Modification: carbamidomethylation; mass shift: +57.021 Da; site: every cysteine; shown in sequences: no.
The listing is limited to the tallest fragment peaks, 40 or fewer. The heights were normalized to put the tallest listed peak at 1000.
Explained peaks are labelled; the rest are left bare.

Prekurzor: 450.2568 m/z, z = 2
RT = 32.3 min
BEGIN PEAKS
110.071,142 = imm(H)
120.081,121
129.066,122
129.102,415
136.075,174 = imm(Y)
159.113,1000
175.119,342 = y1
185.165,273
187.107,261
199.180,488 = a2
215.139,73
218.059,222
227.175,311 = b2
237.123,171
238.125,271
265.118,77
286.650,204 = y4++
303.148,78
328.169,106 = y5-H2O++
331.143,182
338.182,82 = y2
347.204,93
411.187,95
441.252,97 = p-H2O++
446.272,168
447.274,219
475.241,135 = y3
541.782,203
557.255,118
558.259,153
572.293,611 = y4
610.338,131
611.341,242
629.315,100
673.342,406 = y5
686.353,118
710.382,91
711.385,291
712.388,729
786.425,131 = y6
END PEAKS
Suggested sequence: LLTPHYR
ID confidence: confident, 99%
PTMs: none; Chemical formula: C42H66N12O10; Monoisotopic mass: 898.5025 Da; Precursor mass error: -3.8 ppm; Cleavages seen: 6 of 6; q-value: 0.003; Neutral mass: 898.499 Da

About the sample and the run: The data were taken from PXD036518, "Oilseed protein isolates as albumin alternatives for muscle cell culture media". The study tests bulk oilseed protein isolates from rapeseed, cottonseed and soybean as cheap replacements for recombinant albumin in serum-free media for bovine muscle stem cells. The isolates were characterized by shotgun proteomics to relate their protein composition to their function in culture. Conditions of this sample: organism: Glycine max; material: soybean protein isolate; extract: alkaline extraction, acid precipitation, soluble at pH 7.2, ultrafiltration 3 kDa. Enzyme: trypsin. MS2 spectra: HCD, acquired on Orbitrap Exploris 480.